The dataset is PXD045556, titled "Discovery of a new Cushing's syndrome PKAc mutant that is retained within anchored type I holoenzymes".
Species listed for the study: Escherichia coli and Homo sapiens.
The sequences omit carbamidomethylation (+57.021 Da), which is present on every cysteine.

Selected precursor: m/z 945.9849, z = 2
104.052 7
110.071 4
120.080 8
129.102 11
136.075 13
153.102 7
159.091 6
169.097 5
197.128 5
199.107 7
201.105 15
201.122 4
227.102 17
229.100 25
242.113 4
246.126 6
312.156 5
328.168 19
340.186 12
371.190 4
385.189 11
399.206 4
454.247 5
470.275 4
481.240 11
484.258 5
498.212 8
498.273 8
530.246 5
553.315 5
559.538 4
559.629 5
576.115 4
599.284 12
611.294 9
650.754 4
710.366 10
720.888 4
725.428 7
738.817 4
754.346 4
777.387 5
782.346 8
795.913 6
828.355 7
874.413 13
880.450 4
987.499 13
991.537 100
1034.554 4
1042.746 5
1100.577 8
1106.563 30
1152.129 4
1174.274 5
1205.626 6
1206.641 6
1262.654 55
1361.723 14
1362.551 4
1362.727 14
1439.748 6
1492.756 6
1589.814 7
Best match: LGMPMVGVDPALVLCYR (high)
Intensity explained: 62% | Bonds covered: 10 of 16 | Precursor neutral mass: 1889.955 Da | Stretches of unproven order: L1-M3, P10-L12, C15-R17
Matched peaks: {"104.052": "M immonium", "136.075": "Y immonium", "153.102": "b2-18", "169.097": "int PA", "201.105": "int MP-28", "229.100": "int MP", "312.156": "int VDP", "328.168": "int PMV", "371.190": "int VGVD", "385.189": "int PMVG", "399.206": "b4", "484.258": "int PMVGV", "498.212": "y3", "530.246": "b5", "599.284": "int PMVGVD", "611.294": "y4", "710.366": "y5", "991.537": "y8", "1106.563": "y9", "1205.626": "y10", "1206.641": "y10 13C", "1262.654": "y11", "1361.723": "y12", "1362.727": "y12 13C", "1492.756": "y13", "1589.814": "y14"}